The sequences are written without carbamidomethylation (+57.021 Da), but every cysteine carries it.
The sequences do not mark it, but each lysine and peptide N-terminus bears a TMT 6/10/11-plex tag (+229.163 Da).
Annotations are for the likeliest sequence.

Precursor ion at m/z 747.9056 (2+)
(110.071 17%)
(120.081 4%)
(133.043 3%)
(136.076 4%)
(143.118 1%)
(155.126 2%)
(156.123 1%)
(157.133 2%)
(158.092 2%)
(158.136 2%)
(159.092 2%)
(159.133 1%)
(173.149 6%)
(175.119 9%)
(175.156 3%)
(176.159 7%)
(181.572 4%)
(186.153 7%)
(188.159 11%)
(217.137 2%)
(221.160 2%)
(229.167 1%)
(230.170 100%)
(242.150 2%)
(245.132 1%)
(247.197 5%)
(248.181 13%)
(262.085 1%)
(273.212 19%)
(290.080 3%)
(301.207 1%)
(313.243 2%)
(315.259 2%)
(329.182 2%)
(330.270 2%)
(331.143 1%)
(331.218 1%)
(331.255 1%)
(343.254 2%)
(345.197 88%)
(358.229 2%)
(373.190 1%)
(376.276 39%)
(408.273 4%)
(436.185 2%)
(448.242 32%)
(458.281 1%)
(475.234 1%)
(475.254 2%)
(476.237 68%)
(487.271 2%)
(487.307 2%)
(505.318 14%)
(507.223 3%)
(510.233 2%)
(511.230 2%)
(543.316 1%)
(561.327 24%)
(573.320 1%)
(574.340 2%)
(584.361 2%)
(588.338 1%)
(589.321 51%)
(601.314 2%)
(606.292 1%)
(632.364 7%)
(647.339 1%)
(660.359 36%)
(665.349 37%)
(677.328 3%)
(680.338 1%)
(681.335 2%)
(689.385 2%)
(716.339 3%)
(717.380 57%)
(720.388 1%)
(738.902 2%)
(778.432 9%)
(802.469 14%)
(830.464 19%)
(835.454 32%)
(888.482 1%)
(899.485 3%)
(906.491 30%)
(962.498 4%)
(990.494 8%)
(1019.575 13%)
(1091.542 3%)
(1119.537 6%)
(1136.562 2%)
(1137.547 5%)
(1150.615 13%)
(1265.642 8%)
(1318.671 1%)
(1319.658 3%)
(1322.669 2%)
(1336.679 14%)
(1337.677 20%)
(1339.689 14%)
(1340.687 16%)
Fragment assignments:
tag ion: 230.17
b1: 345.20
b2: 476.24
b5: 717.38
b3: 589.32
y1: 376.28
y3: 665.35
b4: 660.36
y5: 835.45
a2: 448.24
y6: 906.49
a3: 561.33
b6: 830.46
a6: 802.47
y2: 505.32
y7: 1019.58
y8: 1150.62
y4: 778.43
b7: 990.49
a4: 632.36
b8: 1119.54
a7: 962.50
a8: 1091.54
Imm-C(cam): 133.04
int CE: 290.08
int LAG: 242.15
y2-H2O: 487.31
int ML-CO: 217.14
a5: 689.39
precursor-H2O 2+: 738.90
int ML: 245.13
int MLAG: 373.19
int GIC: 331.14
y3-H2O: 647.34
int CE-CO: 262.09
y6-H2O: 888.48
Likeliest peptide: DMLAGICEK (confidence 0.99)
Modifications: only the fixed ones; Precursor mass error: -1.4 ppm; Bond coverage: 8 of 8; Protein match: Regulator of G-protein signaling 14 (Rgs14, P97492); Protein positions: 327-335; Protein's organism: Mus musculus; Observed mass: 1493.797 Da

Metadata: The sample derives from Mus musculus. Experimental condition: strain: C57BL/6J background; material: hippocampus; time: postnatal day 20; extract: total proteome (phospho-enrichment flow-through), high-pH reversed-phase fraction; tmt mix: 5 control and 5 Ndr1/2 double knockout hippocampi; fraction: high-pH fraction 4. The digest was prepared with trypsin. Acquisition: HCD on Orbitrap Eclipse.